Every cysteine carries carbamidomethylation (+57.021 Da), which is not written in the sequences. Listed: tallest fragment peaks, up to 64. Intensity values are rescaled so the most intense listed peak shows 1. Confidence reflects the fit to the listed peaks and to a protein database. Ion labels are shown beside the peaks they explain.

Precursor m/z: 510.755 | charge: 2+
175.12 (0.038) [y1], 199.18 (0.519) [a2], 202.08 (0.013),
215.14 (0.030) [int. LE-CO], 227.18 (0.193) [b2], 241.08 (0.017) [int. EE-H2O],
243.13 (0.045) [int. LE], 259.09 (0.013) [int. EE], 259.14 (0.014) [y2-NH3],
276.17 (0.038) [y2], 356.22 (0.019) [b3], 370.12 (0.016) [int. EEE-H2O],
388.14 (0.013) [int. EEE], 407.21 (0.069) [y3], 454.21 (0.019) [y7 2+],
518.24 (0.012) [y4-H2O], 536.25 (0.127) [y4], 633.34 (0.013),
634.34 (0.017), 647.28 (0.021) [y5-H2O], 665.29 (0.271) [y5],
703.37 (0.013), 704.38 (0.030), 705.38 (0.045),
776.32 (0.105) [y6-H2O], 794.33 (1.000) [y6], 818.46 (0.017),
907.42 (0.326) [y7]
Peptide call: ILEEEMTR (prob. 0.99)
Chemical formula: C42H73N11O16S
Order not shown by the fragments: none

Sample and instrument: Sample details: run type: standard. Peptides were fragmented with HCD. Source: synthetic peptides.